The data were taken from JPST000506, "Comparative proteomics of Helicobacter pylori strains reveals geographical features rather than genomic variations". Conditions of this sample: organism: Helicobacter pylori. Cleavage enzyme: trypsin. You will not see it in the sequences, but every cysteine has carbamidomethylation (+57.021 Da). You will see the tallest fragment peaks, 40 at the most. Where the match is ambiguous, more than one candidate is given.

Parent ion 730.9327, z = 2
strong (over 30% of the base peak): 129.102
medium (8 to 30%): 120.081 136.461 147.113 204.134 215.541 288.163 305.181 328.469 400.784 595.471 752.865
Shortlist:
1) KLVNRFEGVLTGK 90%
Modified residues: none
Elemental formula: C66H113N19O18
Precursor error: -0.2 ppm
Share of listed intensity explained: 64%
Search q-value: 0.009
From protein: NADP-specific glutamate dehydrogenase (gdhA, P55990)
Precursor neutral mass: 1459.851 Da
Order not shown by the fragments: K1-L10
Fragment matches: 120.081 Imm-F | 129.102 y1-H2O | 147.113 y1 | 204.134 y2 | 305.181 y3